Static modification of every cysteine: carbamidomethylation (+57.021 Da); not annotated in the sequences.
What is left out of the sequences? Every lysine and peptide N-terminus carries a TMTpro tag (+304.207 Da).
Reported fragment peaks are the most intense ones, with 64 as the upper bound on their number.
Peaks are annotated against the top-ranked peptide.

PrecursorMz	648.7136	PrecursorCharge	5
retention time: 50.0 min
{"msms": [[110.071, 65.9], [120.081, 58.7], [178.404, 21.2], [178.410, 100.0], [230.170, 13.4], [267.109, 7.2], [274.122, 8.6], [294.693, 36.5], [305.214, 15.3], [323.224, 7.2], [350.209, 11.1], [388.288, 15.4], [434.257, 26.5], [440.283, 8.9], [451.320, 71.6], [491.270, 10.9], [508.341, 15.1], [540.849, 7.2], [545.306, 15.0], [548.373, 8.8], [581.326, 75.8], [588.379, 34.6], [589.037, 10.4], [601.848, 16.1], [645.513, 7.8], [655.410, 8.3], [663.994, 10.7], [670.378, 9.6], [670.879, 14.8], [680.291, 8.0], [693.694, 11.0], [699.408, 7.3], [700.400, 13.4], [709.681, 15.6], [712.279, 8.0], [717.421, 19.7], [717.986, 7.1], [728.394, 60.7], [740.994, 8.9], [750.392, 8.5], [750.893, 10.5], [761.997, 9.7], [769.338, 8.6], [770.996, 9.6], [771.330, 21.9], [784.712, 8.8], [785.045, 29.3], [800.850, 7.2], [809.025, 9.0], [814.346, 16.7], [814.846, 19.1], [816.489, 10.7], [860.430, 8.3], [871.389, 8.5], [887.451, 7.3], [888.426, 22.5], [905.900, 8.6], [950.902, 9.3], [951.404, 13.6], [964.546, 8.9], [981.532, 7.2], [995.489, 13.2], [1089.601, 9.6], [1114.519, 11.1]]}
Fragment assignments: 451.320 = y1, 588.379 = y2, 294.693 = y2^2, 717.421 = y3, 816.489 = y4, 1089.601 = y6, 545.306 = y6^2, 601.848 = y7^2, 670.378 = y8^2, 750.392 = y9^2, 784.712 = y16^3, 434.257 = b1, 581.326 = b2, 728.394 = b3, 888.426 = b4, 1114.519 = b6, 814.346 = b10^2, 950.902 = b12^2, 770.996 = b15^3, 699.408 = y3-H2O, 350.209 = y3-H2O^2, 700.400 = a3, 860.430 = a4, 267.109 = EH internal, 274.122 = CI internal, 110.071 = imm. H, 120.081 = imm. F, 305.214 = intact tag, 670.879 = y8^2 13C, 750.893 = y9^2 13C, 771.330 = b15^3 13C, 814.846 = b10^2 13C, 951.404 = b12^2 13C
Putative IDs:
1. EFFCPEHSECICHICLVEHK | near certain, 99%
Modifications: only the fixed ones | Chemical formula: C129[13C]14H217N33[15N]4O40S4 | Error: -0.0 ppm | Measured neutral mass: 3238.532 Da | Order taken from the database: P5-E6, H7-C10

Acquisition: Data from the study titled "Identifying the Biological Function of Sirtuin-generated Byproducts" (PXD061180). The sample was taken from Homo sapiens. Sample conditions: strain: HCT116; material: cell lysate; extract: soluble fraction after 48-58 °C heat gradient; multiplexed treatments: water control, O-acetyl-ADP-ribose, ADP-ribose, nicotinamide, NAD, AMP (1 mM each). Enzyme used for proteolysis: trypsin. The instrument was Orbitrap Fusion Lumos, and the fragmentation method was HCD.